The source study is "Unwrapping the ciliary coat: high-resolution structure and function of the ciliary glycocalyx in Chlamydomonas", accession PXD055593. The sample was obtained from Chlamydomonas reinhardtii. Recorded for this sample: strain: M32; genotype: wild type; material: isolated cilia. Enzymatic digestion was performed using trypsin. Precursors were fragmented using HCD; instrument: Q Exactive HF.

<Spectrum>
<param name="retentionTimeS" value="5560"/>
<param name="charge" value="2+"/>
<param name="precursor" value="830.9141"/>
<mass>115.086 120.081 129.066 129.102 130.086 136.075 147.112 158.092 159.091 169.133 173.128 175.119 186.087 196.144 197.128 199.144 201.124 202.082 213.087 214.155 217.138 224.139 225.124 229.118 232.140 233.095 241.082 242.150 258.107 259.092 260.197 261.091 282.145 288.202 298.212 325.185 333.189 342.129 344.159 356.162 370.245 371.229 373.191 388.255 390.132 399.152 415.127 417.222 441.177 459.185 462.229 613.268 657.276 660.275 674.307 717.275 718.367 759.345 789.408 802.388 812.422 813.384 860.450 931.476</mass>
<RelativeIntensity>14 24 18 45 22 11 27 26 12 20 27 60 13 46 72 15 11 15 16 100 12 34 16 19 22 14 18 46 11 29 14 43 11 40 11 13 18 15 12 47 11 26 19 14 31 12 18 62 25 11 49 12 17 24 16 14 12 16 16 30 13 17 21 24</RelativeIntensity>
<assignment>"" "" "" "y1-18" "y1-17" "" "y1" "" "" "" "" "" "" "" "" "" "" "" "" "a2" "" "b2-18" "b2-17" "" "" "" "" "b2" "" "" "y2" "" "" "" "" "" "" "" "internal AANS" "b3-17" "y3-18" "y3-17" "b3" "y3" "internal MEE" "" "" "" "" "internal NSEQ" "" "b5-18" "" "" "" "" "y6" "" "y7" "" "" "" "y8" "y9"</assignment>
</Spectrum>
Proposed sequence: QLMEEVAAANSEQIK
Confidence in the match: 99%
Modifications: none
Chemical formula: C69H117N19O26S
Precursor error: -0.1 ppm
Intensity explained: 36%
Residues whose order the peaks leave open: Q1-L2, E4-V6, N10-E12